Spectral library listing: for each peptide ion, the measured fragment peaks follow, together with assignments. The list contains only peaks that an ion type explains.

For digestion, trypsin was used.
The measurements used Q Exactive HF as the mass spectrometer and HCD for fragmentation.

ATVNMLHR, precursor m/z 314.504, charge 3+
145.10 Th / 33 = a2
158.09 Th / 13 = y1-NH3
173.09 Th / 15 = b2
175.12 Th / 72 = y1
312.18 Th / 33 = y2
335.68 Th / 18 = y5(2+)
425.26 Th / 38 = y3
556.30 Th / 48 = y4
653.32 Th / 21 = y5-NH3
670.34 Th / 100 = y5
Probability correct: 0.99

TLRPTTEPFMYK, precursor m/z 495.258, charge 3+
120.08 Th / 100 = imm F
129.10 Th / 24 = y1-H2O
130.09 Th / 18 = y1-NH3
136.08 Th / 27 = imm Y
147.11 Th / 26 = y1
187.14 Th / 33 = a2
215.14 Th / 9 = b2
310.18 Th / 29 = y2
343.17 Th / 27 = y5(2+)
371.24 Th / 13 = b3
376.17 Th / 19 = PFM internal
441.22 Th / 19 = y3
551.33 Th / 8 = b5-H2O
569.34 Th / 11 = b5
588.28 Th / 18 = y4
635.32 Th / 7 = y10(2+)
652.38 Th / 26 = b6-H2O
670.39 Th / 21 = b6
685.34 Th / 41 = y5
799.43 Th / 20 = b7
Probability correct: 0.99

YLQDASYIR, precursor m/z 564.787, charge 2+
136.08 Th / 100 = imm Y
158.09 Th / 3 = y1-NH3
175.12 Th / 17 = y1
223.11 Th / 3 = SY-CO internal
242.15 Th / 3 = LQ internal
244.09 Th / 4 = QD internal
249.16 Th / 46 = a2
251.10 Th / 3 = SY internal
271.18 Th / 2 = y2-NH3
277.15 Th / 8 = b2
288.20 Th / 5 = y2
417.71 Th / 11 = y7-H2O(2+)
451.27 Th / 6 = y3
538.30 Th / 11 = y4
609.33 Th / 25 = y5
724.36 Th / 33 = y6
834.41 Th / 5 = y7-H2O
835.40 Th / 13 = y7-NH3
852.42 Th / 54 = y7
965.50 Th / 9 = y8
Probability correct: 0.99

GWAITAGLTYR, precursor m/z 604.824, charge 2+
136.08 Th / 86 = imm Y
158.09 Th / 10 = y1-NH3
159.09 Th / 94 = imm W
175.12 Th / 32 = y1
216.11 Th / 34 = a2
244.11 Th / 82 = b2
315.14 Th / 41 = b3
609.33 Th / 27 = y5
680.37 Th / 36 = y6
781.42 Th / 100 = y7
894.50 Th / 42 = y8
965.54 Th / 52 = y9
Probability correct: 0.99

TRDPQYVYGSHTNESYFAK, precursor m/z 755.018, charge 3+
120.08 Th / 61 = imm F
129.10 Th / 54 = y1-H2O
130.09 Th / 36 = y1-NH3
136.08 Th / 100 = imm Y
147.11 Th / 50 = y1
218.15 Th / 47 = y2
365.22 Th / 20 = y3
373.18 Th / 37 = b3
381.18 Th / 12 = b6(2+)
548.76 Th / 19 = y9(2+)
598.29 Th / 40 = b5
702.31 Th / 13 = y12(2+)
703.32 Th / 18 = b12(2+)
749.01 Th / 23 = precursor-H2O(3+)
749.35 Th / 35 = precursor-NH3(3+)
760.35 Th / 13 = b13(2+)
761.36 Th / 53 = b6
824.87 Th / 27 = b14(2+)
832.43 Th / 15 = a7
858.40 Th / 19 = y7
859.38 Th / 44 = b15-H2O(2+)
860.42 Th / 60 = b7
868.39 Th / 29 = b15(2+)
940.91 Th / 33 = b16-H2O(2+)
949.92 Th / 18 = b16(2+)
950.42 Th / 30 = b16(2+)+i
959.44 Th / 34 = y8
1080.51 Th / 16 = b9
1096.50 Th / 11 = y9
1167.54 Th / 27 = b10
1240.55 Th / 20 = y11
1403.62 Th / 17 = y12
Probability correct: 0.99